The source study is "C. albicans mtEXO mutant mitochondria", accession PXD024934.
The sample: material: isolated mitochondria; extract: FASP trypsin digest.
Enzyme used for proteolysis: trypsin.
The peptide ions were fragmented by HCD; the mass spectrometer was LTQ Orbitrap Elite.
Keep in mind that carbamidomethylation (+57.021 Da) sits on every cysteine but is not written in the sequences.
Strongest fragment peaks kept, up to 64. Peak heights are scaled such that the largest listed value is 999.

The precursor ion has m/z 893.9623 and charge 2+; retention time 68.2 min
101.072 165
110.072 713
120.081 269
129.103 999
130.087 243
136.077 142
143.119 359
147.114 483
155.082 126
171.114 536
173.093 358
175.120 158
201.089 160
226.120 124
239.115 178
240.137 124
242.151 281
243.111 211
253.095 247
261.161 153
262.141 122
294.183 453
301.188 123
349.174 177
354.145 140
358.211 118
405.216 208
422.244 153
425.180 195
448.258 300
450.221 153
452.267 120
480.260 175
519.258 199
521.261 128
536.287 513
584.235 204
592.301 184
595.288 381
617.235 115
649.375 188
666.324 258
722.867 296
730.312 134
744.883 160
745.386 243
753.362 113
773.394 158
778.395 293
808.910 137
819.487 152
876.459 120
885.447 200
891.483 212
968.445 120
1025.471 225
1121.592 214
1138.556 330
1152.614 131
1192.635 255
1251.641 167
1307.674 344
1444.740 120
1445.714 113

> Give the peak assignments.
147.11 is y1 +K, 294.18 is y2 +F, 422.24 is y3 +Q, 536.29 is y4 +N, 649.38 is y5 +I, 819.49 is y7 +GL, 1121.59 is y10 +STN, 1192.64 is y11 +A, 1307.67 is y12 +D, 1444.74 is y13 +H, 722.87 is y13²⁺, 773.39 is y14²⁺ +T, 808.91 is y15²⁺ +A, 171.11 is b2 +AV, 242.15 is b3 +A, 480.26 is b5 +TH, 595.29 is b6 +D, 666.32 is b7 +A, 753.36 is b8 +S, 968.45 is b10 +TN, 1025.47 is b11 +G, 1138.56 is b12 +L, 1251.64 is b13 +I, 129.10 is y1-H2O, 130.09 is y1-NH3, 405.22 is y3-NH3, 519.26 is y4-NH3, 143.12 is a2, 452.27 is a5, 885.45 is p-NH3²⁺, 155.08 is int. AT-H2O, 173.09 is int. AT, 239.12 is int. TH, 243.11 is int. NQ, 253.10 is int. HD, 354.15 is int. THD, 425.18 is int. ATHD, 101.07 is Q immonium, 110.07 is H immonium, 120.08 is F immonium

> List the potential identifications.
AVATHDASTNGLINQFK [firm, 99%]

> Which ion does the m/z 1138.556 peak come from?
m/z: 1138.556 | Ion: b12 | Description: the first 12 residues (AVATHDASTNGL), charge 1+